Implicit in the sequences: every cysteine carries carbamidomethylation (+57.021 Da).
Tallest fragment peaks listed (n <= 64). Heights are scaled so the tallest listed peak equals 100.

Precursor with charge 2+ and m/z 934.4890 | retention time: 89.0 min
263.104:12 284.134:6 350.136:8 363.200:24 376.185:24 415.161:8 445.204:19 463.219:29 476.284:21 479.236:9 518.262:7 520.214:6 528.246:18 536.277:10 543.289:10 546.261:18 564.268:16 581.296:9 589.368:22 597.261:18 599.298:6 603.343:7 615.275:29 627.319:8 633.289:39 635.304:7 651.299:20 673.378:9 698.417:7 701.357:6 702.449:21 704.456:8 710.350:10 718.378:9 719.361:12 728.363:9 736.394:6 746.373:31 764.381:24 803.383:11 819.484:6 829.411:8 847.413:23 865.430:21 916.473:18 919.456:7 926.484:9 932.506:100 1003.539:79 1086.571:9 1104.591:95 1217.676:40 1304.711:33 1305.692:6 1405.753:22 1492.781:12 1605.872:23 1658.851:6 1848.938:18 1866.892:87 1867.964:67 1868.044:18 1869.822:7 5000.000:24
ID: FDLSASLTTDDLLLTSR (99%)
Explained intensity: 30%; Bond coverage: 8 of 16; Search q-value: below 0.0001; Measured neutral mass: 1866.963 Da; Order not shown by the fragments: F1-D2, A5-T9, T15-R17
Marked peaks: 932.506 -> y8 | 1867.964 -> p | 463.219 -> b4 | 363.200 -> y3 | 376.185 -> b3 | 1605.872 -> y15 | 1405.753 -> y13 | 589.368 -> y5 | 702.449 -> y6 | 476.284 -> y4 | 445.204 -> b4-H2O | 263.104 -> b2 | 1492.781 -> y14

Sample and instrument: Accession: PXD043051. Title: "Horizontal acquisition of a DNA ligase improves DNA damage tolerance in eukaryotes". Origin (species): Adineta vaga. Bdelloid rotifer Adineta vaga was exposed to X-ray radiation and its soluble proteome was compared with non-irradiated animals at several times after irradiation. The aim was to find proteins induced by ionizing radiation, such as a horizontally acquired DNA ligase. Conditions of this sample: material: whole animal soluble protein extract. enzyme=trypsin. For these measurements the instrument was timsTOF Pro.